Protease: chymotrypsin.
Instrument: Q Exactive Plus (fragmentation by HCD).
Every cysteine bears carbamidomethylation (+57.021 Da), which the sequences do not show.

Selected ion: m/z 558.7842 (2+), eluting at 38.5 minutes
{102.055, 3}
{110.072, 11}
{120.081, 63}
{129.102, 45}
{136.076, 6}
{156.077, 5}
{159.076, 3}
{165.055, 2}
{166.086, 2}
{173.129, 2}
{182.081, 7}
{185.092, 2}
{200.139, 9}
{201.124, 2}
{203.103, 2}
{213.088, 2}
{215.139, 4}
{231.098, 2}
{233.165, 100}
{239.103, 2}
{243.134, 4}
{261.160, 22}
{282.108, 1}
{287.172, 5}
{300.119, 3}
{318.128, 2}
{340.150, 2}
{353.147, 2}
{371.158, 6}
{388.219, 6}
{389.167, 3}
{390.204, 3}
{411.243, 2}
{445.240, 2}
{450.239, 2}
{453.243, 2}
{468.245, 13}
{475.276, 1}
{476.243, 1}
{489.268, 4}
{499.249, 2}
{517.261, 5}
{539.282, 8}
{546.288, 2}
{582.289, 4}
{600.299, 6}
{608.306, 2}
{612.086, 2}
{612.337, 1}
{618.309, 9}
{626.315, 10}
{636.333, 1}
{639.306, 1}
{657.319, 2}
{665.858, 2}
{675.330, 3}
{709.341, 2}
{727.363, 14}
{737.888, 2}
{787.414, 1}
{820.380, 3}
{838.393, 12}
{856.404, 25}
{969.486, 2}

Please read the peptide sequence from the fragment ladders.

The precursor appears at m/z 558.7842 with charge 2+; its neutral mass is 1115.554 Da.

y series, C-terminal end first, starting from the mass of water plus a proton (19.018):
y1 182.081: +163.063 = Y
y2 239.103: +57.022 = G
y3 340.150: +101.047 = T
y4 468.245: +128.095 = K
y5 539.282: +71.037 = A
y6 626.315: +87.033 = S
y7 727.363: +101.048 = T
y8 856.404: +129.041 = E
y9 969.486: +113.082 = L/I
Taking the last y ion from MH+ leaves 147.08 = F

Reading the b ions from the N-terminus, with a proton (1.007) as the start:
b2 261.160: +260.153 = a gap that fits F + L/I (order open)
b3 390.204: +129.044 = E

The matched peptide reads FIETSAKTGY and has a calculated mass of 1115.550 Da. Caveat: nothing in these steps tells L from I.

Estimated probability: 99%
Interpreted peaks: Imm-E = 102.055; Imm-F = 120.081; Imm-Y = 136.076; int(SA) = 159.076; y1 = 182.081; int(AK) = 200.139; int(ET-CO) = 203.103; int(ET-H2O) = 213.088; int(IE-CO) = 215.139; int(ET) = 231.098; a2 = 233.165; y2 = 239.103; int(IE) = 243.134; b2 = 261.160; int(SAK) = 287.172; int(ETS-H2O) = 300.119; int(ETS) = 318.128; y3 = 340.150; int(TSAK) = 388.219; int(ETSA) = 389.167; b3 = 390.204; y4-H2O = 450.239; y4 = 468.245; y9-H2O 2+ = 476.243; y5 = 539.282; y6-H2O = 608.306; y6 = 626.315; y7 = 727.363; y8-H2O = 838.393; y8 = 856.404; y9 = 969.486